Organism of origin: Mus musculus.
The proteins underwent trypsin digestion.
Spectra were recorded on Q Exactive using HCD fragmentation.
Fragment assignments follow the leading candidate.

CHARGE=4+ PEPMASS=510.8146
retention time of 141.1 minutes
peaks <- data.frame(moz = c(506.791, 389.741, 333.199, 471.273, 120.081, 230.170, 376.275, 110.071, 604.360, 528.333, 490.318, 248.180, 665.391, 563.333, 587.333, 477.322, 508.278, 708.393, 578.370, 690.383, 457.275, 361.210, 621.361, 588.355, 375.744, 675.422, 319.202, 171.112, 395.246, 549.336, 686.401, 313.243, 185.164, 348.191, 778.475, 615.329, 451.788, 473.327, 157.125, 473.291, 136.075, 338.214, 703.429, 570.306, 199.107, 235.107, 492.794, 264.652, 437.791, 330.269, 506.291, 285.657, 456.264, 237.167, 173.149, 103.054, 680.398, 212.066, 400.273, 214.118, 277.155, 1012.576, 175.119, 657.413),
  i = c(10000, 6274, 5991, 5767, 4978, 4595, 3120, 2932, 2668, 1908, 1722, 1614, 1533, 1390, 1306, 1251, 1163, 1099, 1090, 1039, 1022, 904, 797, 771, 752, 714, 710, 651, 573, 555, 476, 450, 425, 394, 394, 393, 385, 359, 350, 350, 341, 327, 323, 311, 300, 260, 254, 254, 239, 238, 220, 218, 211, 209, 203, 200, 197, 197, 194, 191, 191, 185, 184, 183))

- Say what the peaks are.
  y1+ +K[TMT6plex] = 376.28 | y2+ +N = 490.32 | y3+ +N = 604.36 | y4+ +V = 703.43 | b2+ +[TMT6plex]-GL = 400.27 | b3+ +Q = 528.33 | b4+ +H = 665.39 | b4++ = 333.20 | b5+ +L = 778.48 | b5++ = 389.74 | b6++ +Y = 471.27 | b7+ +A = 1012.58 | b7++ = 506.79 | b8++ +L = 563.33 | y2-NH3+ = 473.29 | y3-NH3+ = 587.33 | y4-NH3+ = 686.40 | VN internal = 214.12 | YA internal = 235.11 | LY internal = 277.16 | LYA internal = 348.19 | H immonium = 110.07 | Y immonium = 136.08 | intact tag = 230.17

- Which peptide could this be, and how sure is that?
  [TMT6plex]-GLQHLYALVLVNNK[TMT6plex], 99%

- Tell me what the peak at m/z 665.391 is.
  The peak at m/z 665.391 comes from b4+, that is, the first 4 residues (GLQH), charge 1+.

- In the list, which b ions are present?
  b2, b3, b4, b5, b6, b7 and b8.

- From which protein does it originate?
  Biglycan (Bgn, P28653), residues 113 to 126.